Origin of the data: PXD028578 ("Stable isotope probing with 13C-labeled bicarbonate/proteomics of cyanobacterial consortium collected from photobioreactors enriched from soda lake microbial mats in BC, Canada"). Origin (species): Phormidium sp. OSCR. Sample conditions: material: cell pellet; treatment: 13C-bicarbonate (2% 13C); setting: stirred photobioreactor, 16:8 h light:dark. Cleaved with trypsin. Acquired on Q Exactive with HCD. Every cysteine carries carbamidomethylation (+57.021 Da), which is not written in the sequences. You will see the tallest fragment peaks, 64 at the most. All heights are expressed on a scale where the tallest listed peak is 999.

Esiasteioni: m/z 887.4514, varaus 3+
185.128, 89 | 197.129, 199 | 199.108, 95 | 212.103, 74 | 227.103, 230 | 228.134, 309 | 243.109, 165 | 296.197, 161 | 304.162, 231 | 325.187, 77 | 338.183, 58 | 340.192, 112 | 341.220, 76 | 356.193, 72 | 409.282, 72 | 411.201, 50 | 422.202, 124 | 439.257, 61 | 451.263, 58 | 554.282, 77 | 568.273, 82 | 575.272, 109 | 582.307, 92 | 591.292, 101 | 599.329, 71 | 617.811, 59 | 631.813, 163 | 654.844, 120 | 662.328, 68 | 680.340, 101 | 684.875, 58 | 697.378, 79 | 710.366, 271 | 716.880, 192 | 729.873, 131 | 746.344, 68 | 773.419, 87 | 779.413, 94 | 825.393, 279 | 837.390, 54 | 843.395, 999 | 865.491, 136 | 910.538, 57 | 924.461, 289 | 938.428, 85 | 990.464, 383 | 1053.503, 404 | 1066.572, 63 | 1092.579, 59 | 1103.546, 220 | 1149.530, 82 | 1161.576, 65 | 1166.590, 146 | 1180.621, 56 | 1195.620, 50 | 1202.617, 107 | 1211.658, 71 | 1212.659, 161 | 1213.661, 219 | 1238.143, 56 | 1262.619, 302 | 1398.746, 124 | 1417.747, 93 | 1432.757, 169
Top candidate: TPETHPQFPNLPVVLFPGNVGDER
How sure: 99%
Modified residues: none | Monoisotopic mass: 2659.3395 Da | Mass error: -2.7 ppm | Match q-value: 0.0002 | Measured neutral mass: 2659.332 Da | Stretches of unproven order: T1-P2, E3-F8, P9-N10, G18-N19, V20-D22, E23-R24
Peak labels: 197.129 (int. PV), 199.108 (b2), 212.103 (int. PN), 227.103 (int. PE), 228.134 (int. NL), 296.197 (int. PVV), 304.162 (y2), 325.187 (int. PNL), 409.282 (int. LPVV), 422.202 (y8 2+), 575.272 (y5), 631.813 (b11 2+), 680.340 (b12 2+), 729.873 (b13 2+), 746.344 (y7), 779.413 (b14 2+), 825.393 (y8-H2O), 843.395 (y8), 938.428 (b8), 990.464 (y9), 1103.546 (y10), 1149.530 (b10), 1202.617 (y11), 1262.619 (b11), 1398.746 (y13)